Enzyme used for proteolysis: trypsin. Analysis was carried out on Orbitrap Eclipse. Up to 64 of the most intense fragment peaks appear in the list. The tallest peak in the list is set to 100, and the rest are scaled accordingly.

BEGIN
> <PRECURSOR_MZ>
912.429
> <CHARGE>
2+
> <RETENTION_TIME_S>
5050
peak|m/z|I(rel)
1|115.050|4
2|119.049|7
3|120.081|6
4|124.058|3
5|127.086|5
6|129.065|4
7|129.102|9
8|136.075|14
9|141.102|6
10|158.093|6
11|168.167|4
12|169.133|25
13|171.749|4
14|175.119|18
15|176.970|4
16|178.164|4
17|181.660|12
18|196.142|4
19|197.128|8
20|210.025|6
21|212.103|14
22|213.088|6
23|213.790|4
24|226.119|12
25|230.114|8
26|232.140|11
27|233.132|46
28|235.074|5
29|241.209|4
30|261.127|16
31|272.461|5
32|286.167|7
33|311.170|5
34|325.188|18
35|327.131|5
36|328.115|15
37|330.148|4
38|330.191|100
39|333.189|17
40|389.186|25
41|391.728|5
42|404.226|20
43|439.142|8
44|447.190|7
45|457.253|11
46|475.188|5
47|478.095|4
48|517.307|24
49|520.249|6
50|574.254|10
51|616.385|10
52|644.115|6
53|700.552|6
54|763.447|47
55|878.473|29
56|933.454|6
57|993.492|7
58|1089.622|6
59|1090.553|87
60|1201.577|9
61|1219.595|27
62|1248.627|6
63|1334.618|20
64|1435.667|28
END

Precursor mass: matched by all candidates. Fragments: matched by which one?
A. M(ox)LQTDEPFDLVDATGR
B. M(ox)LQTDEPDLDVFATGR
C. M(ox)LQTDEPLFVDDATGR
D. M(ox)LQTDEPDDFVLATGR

The answer is D. The matched b and y ions number 11 for A, 12 for B, 11 for C and 15 for D.

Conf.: near certain
Ion assignments: imm F (120.08) | y1-NH3 (158.09) | y1 (175.12) | b2-CH4SO (197.13) | int QT-H2O (212.10) | int PD (213.09) | int QT (230.11) | y2 (232.14) | a2 (233.13) | b2 (261.13) | b3-CH4SO (325.19) | int PDD (328.12) | y3 (333.19) | b3 (389.19) | y4 (404.23) | y5 (517.31) | int PDDFV (574.25) | y6 (616.39) | y7 (763.45) | y8 (878.47) | y9 (993.49) | y10 (1090.55) | y11-H2O (1201.58) | y11 (1219.60) | y12 (1334.62) | y13 (1435.67)